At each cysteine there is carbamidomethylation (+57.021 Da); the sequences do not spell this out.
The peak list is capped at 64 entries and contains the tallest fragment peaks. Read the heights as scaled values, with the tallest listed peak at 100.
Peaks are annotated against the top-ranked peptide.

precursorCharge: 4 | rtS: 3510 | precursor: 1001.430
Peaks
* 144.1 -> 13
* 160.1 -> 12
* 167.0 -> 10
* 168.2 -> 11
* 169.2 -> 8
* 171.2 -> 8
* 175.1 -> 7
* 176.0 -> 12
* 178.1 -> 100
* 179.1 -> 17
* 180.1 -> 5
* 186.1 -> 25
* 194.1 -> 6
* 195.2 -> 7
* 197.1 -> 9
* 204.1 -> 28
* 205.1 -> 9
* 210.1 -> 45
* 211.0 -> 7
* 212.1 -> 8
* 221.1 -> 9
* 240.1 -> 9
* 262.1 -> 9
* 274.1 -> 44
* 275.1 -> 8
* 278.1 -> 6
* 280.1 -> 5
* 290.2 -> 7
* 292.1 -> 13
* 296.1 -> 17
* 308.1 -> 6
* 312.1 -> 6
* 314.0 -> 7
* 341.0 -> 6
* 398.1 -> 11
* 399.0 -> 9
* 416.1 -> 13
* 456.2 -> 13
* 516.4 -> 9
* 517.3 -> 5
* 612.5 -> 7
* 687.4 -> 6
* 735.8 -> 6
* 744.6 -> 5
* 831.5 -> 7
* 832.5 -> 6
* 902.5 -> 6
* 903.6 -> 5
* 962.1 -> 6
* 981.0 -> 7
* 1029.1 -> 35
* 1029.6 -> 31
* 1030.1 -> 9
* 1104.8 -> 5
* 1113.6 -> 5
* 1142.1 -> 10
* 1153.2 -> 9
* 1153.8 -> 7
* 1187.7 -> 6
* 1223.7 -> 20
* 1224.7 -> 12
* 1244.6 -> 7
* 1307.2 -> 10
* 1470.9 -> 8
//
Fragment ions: {"175.1": "y1", "210.1": "b4^2", "240.1": "b3-18", "416.1": "y7^2", "516.4": "y4", "612.5": "y11^2", "735.8": "y13^2", "744.6": "y6", "831.5": "y7", "902.5": "y8", "1029.1": "y18^2", "1223.7": "y11", "1224.7": "y11 isotope", "1470.9": "y13"}
Best candidate: ASVCTPCHTSCATCQGPAPTDCLSCPSHASLDLVER 60%
Observed mass: 4001.691 Da

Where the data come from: Digestion enzyme: trypsin. Fragmentation: HCD. Low-resolution MS/MS; allow 0.5 m/z on fragment masses.